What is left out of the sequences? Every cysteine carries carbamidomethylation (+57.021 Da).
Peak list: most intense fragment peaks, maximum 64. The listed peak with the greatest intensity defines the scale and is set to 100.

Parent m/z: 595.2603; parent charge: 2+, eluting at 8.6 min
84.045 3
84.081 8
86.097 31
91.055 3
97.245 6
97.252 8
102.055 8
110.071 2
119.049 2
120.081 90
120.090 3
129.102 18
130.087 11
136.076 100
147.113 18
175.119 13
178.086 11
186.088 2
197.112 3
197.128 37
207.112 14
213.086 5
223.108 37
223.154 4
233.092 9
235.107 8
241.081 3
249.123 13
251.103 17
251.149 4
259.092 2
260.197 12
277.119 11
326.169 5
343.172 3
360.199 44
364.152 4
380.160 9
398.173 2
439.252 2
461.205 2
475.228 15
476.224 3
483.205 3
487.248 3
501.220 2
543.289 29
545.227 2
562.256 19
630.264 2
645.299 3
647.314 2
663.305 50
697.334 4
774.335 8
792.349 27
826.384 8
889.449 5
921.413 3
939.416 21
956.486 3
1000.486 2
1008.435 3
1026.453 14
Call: YSFETSDGQR
Probability correct: 99%
Lower-ranked matches: none in contention
Explained intensity: 68%
Bond coverage: 8 of 9
Precursor neutral mass: 1188.506 Da
Order not fixed by the main ion series: G8-Q9
Interpreted peaks: 136.076 -> immonium Y, 120.081 -> immonium F, 663.305 -> y6, 360.199 -> y3, 223.108 -> a2, 792.349 -> y7, 939.416 -> y8, 562.256 -> y5, 251.103 -> b2, 475.228 -> y4, 207.112 -> internal SF-28, 1026.453 -> y9, 249.123 -> internal FE-28, 175.119 -> y1, 277.119 -> internal FE, 380.160 -> b3-18, 233.092 -> b2-18, 235.107 -> internal SF, 774.335 -> y7-18, 102.055 -> immonium E, 364.152 -> internal SFE, 84.045 -> immonium E-18, 645.299 -> y6-18, 921.413 -> y8-18, 1008.435 -> y9-18, 343.172 -> y3-17, 186.088 -> internal GQ, 461.205 -> y8-18(2+), 398.173 -> b3, 545.227 -> y5-17

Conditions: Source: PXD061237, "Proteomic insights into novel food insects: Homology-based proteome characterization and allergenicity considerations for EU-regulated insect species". Experimental condition: material: dried whole insect powder. The proteins underwent trypsin digestion. What were the spectra measured on? Q Exactive HF.